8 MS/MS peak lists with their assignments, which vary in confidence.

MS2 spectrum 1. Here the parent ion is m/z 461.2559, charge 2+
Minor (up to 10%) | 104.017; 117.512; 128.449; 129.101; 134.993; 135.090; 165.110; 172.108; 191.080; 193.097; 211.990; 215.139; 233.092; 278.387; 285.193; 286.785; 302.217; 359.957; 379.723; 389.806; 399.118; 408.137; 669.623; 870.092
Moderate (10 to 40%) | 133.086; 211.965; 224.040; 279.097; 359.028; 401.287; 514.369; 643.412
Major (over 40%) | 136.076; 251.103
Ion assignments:
y2 302.217
y3 401.287
y4 514.369
y5 643.412
b2 279.097
b3 408.137
y1-NH3 172.108
y2-NH3 285.193
a2 251.103
imm. Y 136.076
Candidate sequences:
1. DYEIVLR[+14.0157], probability 0.90
Formula: C42H68N10O13
Monoisotopic mass: 920.4967 Da
Matched intensity: 63%
Protein's organism: Bacillus subtilis

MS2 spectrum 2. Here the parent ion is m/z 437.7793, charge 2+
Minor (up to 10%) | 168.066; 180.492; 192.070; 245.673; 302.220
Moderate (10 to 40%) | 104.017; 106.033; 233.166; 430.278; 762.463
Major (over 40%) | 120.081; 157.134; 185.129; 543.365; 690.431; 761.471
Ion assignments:
y2 302.220
y3 430.278
y4 543.365
y5 690.431
y6 761.471
b2 185.129
a2 157.134
imm. F 120.081
Candidate sequences:
1. IAFLQLR[+14.0157], probability 0.90
Formula: C42H71N11O9
Monoisotopic mass: 873.5436 Da
Matched intensity: 83%
Protein's organism: Bacillus subtilis

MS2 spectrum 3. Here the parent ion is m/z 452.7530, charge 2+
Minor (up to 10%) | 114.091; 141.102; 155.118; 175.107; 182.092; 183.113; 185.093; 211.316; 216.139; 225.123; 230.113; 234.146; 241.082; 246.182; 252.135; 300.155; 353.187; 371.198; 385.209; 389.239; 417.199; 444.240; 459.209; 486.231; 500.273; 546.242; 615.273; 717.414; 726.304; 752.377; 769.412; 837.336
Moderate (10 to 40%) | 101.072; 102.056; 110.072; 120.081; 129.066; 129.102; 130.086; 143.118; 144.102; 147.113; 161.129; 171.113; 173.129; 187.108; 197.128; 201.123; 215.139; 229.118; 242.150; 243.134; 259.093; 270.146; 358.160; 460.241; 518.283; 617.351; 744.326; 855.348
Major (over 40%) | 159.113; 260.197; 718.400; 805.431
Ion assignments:
y1 147.113
y2 246.182
y3 389.239
y4 518.283
y5 617.351
y6 718.400
y7 805.431
b2 187.108
y1-H2O 129.102
y1-NH3 130.086
y4-H2O 500.273
b3-H2O 270.146
a2 159.113
precursor-NH3^2+ 444.240
int. STVE 417.199
imm. E 102.056
Candidate sequences:
1. VSTVEE[+14.0157]VK, probability 0.80
2. VSTVE[+14.0157]EVK, probability 0.05
Protein's organism: Bacillus subtilis

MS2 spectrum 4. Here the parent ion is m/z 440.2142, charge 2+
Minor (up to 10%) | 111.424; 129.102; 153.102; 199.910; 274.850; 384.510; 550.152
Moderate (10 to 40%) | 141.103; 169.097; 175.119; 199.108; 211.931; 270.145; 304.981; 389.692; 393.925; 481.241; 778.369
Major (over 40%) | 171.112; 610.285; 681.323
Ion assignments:
y1 175.119
y3 481.241
y4 610.285
y5 681.323
y6 778.369
y6^2+ 389.692
b2 199.108
b3 270.145
a2 171.112
int. PA-CO 141.103
int. PA 169.097
Candidate sequences:
1. TPAEE[+14.0157]YR, probability 0.85
Formula: C38H58N10O14
Monoisotopic mass: 878.4134 Da
Matched intensity: 75%
Protein's organism: Bacillus subtilis

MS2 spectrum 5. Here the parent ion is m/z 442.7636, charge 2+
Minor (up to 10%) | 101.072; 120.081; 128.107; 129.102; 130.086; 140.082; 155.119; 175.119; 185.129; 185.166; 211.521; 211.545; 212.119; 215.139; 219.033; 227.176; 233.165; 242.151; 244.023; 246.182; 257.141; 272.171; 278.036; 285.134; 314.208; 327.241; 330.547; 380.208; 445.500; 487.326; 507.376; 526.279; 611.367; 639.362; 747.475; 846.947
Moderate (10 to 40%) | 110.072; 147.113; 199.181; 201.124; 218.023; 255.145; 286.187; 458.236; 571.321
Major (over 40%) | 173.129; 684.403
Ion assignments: nothing assigned
Candidate sequences: no peptide assigned

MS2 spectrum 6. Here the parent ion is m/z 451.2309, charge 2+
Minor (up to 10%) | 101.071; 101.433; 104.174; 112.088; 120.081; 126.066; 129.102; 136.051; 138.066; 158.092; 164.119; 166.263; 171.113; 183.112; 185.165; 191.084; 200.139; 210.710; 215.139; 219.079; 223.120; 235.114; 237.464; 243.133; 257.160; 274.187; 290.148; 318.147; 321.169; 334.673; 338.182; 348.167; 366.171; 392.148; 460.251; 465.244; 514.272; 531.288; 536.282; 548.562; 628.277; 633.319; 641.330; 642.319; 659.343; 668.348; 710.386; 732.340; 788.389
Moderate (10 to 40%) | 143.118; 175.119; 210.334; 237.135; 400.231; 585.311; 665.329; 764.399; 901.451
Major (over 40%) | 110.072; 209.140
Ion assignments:
y1 175.119
y2 274.187
y4 536.282
y5 665.329
y6 764.399
b2 237.135
b3 366.171
b4 465.244
b5 628.277
y1-NH3 158.092
y2-NH3 257.160
b3-H2O 348.167
a2 209.140
a3 338.182
precursor 901.451
int. EVM[+31.9898] 392.148
imm. H 110.072
imm. R-NH3 112.088
Candidate sequences:
1. HVEVM[+31.9898]VR, probability 0.90
Formula: C37H64N12O12S
Monoisotopic mass: 900.4487 Da
Matched intensity: 64%
Protein's organism: Bacillus subtilis

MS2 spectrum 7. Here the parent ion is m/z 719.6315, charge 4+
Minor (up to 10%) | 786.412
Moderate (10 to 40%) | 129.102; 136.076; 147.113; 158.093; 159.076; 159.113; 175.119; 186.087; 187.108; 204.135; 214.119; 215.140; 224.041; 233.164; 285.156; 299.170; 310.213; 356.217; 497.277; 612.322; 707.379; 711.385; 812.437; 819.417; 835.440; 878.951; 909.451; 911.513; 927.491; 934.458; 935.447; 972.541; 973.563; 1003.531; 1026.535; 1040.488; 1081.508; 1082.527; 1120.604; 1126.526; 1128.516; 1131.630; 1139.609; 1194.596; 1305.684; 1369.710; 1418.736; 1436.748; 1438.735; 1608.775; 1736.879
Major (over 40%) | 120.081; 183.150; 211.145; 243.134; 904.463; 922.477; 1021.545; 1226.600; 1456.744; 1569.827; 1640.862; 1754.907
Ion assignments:
y1 147.113
y2 204.135
y5 612.322
y6 711.385
y7 812.437
y8 911.513
y9 1026.535
y10 1139.609
y12 1369.710
y13 1456.744
y14 1569.827
y15 1640.862
y16 1754.907
y17^2+ 927.491
b2 187.108
b8 707.379
b10 835.440
b11 922.477
b12 1021.545
b13 1120.604
b15 1305.684
y1-H2O 129.102
y13-H2O 1438.735
y16-H2O 1736.879
b11-H2O 904.463
b12-H2O 1003.531
a2 159.113
int. NA-CO 158.093
int. AS 159.076
int. NA 186.087
int. VN 214.119
int. EL-CO 215.140
int. EL 243.134
int. VNA 285.156
int. NAL 299.170
Candidate sequences:
1. VSGGLHGVGASVVNALSTELDVTVHRDGK as its M+1 isotope, probability 0.99
Formula: C122H204N38O42
Monoisotopic mass: 2873.4995 Da
Matched intensity: 59%
Protein's organism: Bacillus subtilis

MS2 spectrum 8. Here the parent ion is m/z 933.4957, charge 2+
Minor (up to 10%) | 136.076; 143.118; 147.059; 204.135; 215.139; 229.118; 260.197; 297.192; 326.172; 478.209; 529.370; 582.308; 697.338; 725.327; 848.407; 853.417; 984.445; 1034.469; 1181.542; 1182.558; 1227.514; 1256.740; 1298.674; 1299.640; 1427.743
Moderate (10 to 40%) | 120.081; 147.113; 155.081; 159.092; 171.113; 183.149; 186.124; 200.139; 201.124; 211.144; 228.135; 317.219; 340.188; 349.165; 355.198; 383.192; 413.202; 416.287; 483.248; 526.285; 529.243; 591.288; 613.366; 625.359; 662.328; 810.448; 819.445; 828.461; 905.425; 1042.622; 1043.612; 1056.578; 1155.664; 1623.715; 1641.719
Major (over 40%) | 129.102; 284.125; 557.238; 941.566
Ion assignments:
y1 147.113
y6 613.366
y8 828.461
y10 1056.578
y13 1427.743
y15^2+ 819.445
b2 229.118
b3 326.172
b5 582.308
y1-H2O 129.102
y2-H2O 200.139
y8-H2O 810.448
a2 201.124
Candidate sequences:
1. DLPLE[+14.0157]EVDINTPVQAAK, probability 0.35
2. DLPLEE[+14.0157]VDINTPVQAAK, probability 0.05

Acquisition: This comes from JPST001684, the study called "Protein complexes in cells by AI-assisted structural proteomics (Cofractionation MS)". Origin (species): Bacillus subtilis subsp. subtilis str. 168. The proteins were cleaved with trypsin. Acquired on Q Exactive.